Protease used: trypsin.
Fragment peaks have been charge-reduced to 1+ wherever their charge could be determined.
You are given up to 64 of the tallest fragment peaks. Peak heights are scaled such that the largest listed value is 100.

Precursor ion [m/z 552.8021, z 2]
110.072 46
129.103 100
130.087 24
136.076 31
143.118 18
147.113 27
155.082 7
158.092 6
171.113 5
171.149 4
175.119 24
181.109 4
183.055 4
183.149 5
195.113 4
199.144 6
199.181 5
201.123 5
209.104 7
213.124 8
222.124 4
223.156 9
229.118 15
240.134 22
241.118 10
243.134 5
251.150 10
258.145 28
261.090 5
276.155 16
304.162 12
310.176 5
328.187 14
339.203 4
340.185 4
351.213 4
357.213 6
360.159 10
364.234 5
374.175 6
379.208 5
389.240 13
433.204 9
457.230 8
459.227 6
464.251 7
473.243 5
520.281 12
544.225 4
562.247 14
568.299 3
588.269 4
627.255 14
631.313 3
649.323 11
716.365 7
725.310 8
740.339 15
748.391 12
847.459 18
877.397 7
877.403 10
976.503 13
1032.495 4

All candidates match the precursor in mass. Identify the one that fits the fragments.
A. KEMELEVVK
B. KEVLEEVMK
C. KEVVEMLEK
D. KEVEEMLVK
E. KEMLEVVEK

C
Matched b and y ions by option: 5 for A, 6 for B, 11 for C, 7 for D and 6 for E.

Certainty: firm
Assignments: y1-18 129.10, b2 258.15, y1 147.11, y1-17 130.09, b2-18 240.13, y7 847.46, y2 276.16, EVV internal 328.19, y8 976.50, y3 389.24, y6 748.39, y4 520.28, y5 649.32, VEM internal 360.16, b2-17 241.12, EVVE internal 457.23, b6 716.37, EML internal 374.18, b3 357.21, VVEM internal 459.23, EVV-18 internal 310.18, VEML internal 473.24, b3-18 339.20, b3-17 340.19, b5-17 568.30, y5-18 631.31